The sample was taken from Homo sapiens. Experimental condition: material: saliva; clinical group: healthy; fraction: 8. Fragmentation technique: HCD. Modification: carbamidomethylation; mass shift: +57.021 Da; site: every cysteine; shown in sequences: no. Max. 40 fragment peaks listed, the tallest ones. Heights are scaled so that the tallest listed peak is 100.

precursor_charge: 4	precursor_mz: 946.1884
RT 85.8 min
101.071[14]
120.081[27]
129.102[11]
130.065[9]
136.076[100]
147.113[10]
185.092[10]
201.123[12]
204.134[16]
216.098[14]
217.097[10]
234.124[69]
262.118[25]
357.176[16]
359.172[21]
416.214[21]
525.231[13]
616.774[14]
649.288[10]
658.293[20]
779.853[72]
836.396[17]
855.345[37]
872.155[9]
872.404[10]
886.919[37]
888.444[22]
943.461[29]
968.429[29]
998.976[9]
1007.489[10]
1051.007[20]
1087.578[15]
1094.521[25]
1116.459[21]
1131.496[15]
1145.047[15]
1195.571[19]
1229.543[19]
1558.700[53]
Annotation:
mz,ion
1558.700,y14
779.853,y14++
836.396,y15++ +L
886.919,y16++ +T
943.461,y17++ +L
1007.489,y18++ +Q
1051.007,y19++ +S
1094.521,y20++ +S
1145.047,y21++ +T
1195.571,y22++ +T
262.118,b2 +NF
359.172,b3 +P
1116.459,b11
1229.543,b12 +L
357.176,y6-H2O++
998.976,y18-NH3++
234.124,a2
101.071,imm. Q
120.081,imm. F
136.076,imm. Y
What it could be:
#1 NFPPSQDASGDLYTTSSQLTLPATQ[+0.9840]CPDGKSVTCH: 90%
Elemental formula: C159H245N43O60S2; Theoretical neutral mass: 3780.6883 Da; Matched intensity: 67%; Bonds covered: 13 of 34; Precursor neutral mass: 3780.724 Da; Residues whose order the peaks leave open: N1-F2, P4-D11, P22-H35